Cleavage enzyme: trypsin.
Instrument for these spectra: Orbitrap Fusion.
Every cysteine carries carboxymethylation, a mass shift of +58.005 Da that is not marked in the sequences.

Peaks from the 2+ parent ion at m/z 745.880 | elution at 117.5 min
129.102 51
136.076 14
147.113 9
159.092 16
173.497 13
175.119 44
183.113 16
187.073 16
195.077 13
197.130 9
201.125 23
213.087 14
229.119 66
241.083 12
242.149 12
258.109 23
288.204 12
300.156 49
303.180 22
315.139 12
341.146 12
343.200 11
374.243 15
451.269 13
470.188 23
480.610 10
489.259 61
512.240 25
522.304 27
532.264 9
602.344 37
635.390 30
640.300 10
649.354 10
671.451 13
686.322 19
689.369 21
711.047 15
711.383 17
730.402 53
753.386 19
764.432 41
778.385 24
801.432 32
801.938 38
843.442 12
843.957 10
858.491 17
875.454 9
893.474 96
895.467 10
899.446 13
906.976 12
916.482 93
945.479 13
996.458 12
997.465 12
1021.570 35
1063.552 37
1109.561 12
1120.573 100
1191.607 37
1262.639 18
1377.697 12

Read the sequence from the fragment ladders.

The precursor's neutral mass is 1489.745 Da, given m/z 745.880 and charge 2+.

y-ion series, C-terminus onward, starting at 19.018 (water plus a proton):
y1 175.119: +156.101 = R
y2 303.180: +128.061 = Q
y3 489.259: +186.079 = W
y4 602.344: +113.085 = L/I
y5 730.402: +128.058 = Q
y6 916.482: +186.080 = W
y7 1063.552: +147.070 = F
y8 1120.573: +57.021 = G
y9 1191.607: +71.034 = A
y10 1262.639: +71.032 = A
Gap from the last y ion to MH+: 228.11 = maybe D + L/I, or E + V; order not shown

b series from the N-terminal end, starting value H+ (1.007):
b2 229.119: +228.112 = maybe D + L/I, or E + V, or M + P; order not shown
b3 300.156: +71.037 = A

From these steps alone: [228.112 Da]AAGFWQLWQR. Any L could be I.

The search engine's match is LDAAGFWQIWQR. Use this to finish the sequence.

Gap 228.112 -> LD (228.111)
The peptide's calculated mass is 1489.747 Da.

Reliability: very strong
Interpreted peaks: 175.119 [y1], 303.180 [y2], 489.259 [y3], 602.344 [y4], 730.402 [y5], 916.482 [y6], 1063.552 [y7], 1120.573 [y8], 1191.607 [y9], 1262.639 [y10], 229.119 [b2], 300.156 [b3], 899.446 [y6-17], 201.125 [a2], 187.073 [int DA], 242.149 [int QI], 258.109 [int DAA], 159.092 [W immonium]